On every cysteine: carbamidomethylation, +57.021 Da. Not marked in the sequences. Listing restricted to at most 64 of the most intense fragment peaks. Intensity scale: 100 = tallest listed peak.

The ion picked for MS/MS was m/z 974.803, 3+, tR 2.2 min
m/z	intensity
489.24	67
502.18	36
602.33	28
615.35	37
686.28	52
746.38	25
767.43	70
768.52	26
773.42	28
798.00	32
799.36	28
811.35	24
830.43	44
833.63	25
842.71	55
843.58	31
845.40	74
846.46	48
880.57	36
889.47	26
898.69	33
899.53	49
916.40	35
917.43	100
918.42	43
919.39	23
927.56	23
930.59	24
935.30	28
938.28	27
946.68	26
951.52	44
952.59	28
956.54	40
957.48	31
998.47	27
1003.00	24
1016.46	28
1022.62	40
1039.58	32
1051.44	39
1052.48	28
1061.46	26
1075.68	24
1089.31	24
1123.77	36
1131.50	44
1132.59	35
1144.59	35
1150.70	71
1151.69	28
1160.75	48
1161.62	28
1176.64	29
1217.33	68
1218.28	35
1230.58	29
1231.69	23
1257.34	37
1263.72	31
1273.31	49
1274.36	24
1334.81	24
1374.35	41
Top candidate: VLDDTMAVADILTSM(ox)VVDVSDLLDQAR as its M+1 isotope - high
Mods: oxidation on M15
Backbone bonds with an ion: 12 of 26
Fragment matches: y4 at 489.24, y5 at 602.33, b7 at 746.38, y14-H2O++ at 773.42, y7 at 830.43, b8 at 845.40, y16++ at 889.47, b9 at 916.40, y8 at 917.43, y8 iso1 at 918.42, y9-H2O at 998.47, b19++ at 1003.00, y9 at 1016.46, y10 at 1131.50, y10 iso1 at 1132.59, b11 at 1144.59, b22++ at 1160.75, b23++ at 1217.33, y11 at 1230.58, y11 iso1 at 1231.69, b26++ at 1374.35

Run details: Protease for the digest: trypsin. Instrument | LTQ Orbitrap Velos. Low-resolution MS/MS; allow 0.5 m/z on fragment masses.